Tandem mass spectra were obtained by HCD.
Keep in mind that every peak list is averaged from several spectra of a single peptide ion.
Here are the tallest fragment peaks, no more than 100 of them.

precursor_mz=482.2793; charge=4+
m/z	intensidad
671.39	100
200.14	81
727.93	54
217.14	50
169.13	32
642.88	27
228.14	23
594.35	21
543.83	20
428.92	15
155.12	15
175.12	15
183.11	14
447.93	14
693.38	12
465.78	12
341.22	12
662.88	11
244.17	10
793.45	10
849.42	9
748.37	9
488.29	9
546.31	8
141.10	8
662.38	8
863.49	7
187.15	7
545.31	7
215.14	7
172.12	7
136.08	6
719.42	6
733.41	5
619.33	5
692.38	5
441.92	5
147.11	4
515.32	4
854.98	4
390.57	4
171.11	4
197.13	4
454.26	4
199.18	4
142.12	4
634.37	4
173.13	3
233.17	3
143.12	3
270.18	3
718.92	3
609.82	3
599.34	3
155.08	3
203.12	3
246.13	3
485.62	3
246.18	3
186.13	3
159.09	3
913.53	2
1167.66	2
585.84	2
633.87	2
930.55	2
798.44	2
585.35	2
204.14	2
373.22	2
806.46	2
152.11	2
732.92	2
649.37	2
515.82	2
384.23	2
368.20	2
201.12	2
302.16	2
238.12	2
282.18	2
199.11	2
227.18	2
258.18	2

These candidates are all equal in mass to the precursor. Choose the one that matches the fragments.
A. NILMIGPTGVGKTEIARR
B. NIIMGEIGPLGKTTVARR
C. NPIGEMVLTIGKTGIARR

Selected: A, NILMIGPTGVGKTEIARR. Per candidate, the matched b and y ions number 18 for A, 8 for B and 4 for C.

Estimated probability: 99%
Peak annotations:
internal IG-CO	143.12
internal GP	155.08
internal IG	171.11
y1	175.12
internal GK	186.13
internal PT	199.11
internal IL-CO	199.18
a2	200.14
internal IL	227.18
b2	228.14
y4(2+)	258.18
internal MIG	302.16
b3	341.22
y6(2+)	373.22
y12(3+)	428.92
y13(3+)	447.93
y8(2+)	465.78
y14(3+)	485.62
y10(2+)	543.83
b5	585.35
y11-NH3(2+)	585.84
y11(2+)	594.35
y12-H2O(2+)	633.87
y12-NH3(2+)	634.37
y12(2+)	642.88
y13-H2O(2+)	662.38
y13-NH3(2+)	662.88
y13(2+)	671.39
y14-H2O(2+)	718.92
y14-NH3(2+)	719.42
y14(2+)	727.93
y15(2+)	793.45
b16(2+)	798.44
y8-NH3	913.53
y8	930.55